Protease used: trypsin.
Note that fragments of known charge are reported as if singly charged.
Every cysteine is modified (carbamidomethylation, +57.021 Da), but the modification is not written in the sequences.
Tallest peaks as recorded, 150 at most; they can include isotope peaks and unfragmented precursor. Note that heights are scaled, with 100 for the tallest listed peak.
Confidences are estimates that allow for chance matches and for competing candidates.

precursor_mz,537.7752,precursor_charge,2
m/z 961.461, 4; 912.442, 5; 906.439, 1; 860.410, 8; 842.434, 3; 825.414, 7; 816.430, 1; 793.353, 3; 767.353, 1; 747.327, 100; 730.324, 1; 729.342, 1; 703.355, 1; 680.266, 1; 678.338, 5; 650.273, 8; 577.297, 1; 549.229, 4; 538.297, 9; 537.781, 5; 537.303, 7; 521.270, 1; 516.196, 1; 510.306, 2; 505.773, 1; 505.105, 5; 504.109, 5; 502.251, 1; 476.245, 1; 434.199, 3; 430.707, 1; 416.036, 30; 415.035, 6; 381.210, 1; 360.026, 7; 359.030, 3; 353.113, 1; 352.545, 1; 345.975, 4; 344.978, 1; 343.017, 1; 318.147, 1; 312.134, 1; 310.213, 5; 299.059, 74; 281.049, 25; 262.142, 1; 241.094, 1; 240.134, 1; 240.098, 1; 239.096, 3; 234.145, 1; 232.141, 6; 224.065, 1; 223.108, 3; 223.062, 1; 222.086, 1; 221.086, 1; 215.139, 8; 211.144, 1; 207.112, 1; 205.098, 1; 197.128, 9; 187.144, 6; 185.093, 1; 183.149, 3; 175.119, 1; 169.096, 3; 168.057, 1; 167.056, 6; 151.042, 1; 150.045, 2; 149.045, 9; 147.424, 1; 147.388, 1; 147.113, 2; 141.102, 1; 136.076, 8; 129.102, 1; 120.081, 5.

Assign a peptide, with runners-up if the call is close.
ITIPTDSDGR
Confidence: 0.99

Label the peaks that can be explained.
747.33 = y7, 197.13 = b2-H2O, 650.27 = y6, 215.14 = b2, 860.41 = y8, 232.14 = y2, 187.14 = a2, 310.21 = b3-H2O, 961.46 = y9, 549.23 = y5, 183.15 = int. IP-CO, 434.20 = y4, 211.14 = int. IP, 175.12 = y1, 430.71 = y8^2, 516.20 = int. PTDSD

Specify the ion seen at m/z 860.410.
It is y8 at m/z 860.410: the last 8 residues (IPTDSDGR), charge 1+.